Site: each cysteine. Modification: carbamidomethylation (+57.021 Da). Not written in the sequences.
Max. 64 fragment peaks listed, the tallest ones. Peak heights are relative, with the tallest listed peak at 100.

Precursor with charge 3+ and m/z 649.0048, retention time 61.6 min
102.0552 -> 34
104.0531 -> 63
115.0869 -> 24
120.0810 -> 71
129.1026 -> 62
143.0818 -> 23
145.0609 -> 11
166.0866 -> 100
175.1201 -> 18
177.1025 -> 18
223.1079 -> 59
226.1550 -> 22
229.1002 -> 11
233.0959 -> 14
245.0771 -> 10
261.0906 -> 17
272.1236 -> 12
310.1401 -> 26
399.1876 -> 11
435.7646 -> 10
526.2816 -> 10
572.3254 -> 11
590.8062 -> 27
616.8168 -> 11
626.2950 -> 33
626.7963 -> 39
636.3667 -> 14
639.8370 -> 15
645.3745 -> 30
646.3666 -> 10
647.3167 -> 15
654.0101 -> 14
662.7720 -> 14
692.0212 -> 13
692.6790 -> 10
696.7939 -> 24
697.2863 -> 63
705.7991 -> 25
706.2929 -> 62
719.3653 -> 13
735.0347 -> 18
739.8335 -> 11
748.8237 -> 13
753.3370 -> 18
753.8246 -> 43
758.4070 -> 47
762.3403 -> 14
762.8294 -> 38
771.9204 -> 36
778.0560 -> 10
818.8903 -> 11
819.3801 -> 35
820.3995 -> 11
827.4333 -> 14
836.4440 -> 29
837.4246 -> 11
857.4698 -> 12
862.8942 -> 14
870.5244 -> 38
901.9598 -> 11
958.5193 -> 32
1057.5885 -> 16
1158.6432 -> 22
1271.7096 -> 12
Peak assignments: 758.41 [y6]; 857.47 [y7 +V]; 958.52 [y8 +T]; 1057.59 [y9 +V]; 1158.64 [y10 +T]; 1271.71 [y11 +L]; 636.37 [y11++]; 771.92 [y14++ +N(+0.98)GV]; 836.44 [y15++ +E]; 901.96 [y16++ +M]; 143.08 [b2 +AA]; 129.10 [y1-H2O]; 827.43 [y15-H2O++]; 115.09 [a2]; 272.12 [int N(+0.98)GV]; 102.06 [immonium E]; 104.05 [immonium M]
First choice: AAMEN(+0.98)GVLTVTVPKEEQK
Certainty: probable
Modified residues: deamidation on N5; Molecular formula: C83H141N21O30S; Error: +2.7 ppm; Backbone bonds with an ion: 9 of 17; Observed mass: 1943.993 Da; Stretches of unproven order: N5-V7, P13-K18

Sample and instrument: Sample details: material: tempeh; extract: SDS lysate, S-Trap tryptic peptides. Protease: trypsin. Tandem mass spectra were obtained on Orbitrap Exploris 480 by means of HCD fragmentation.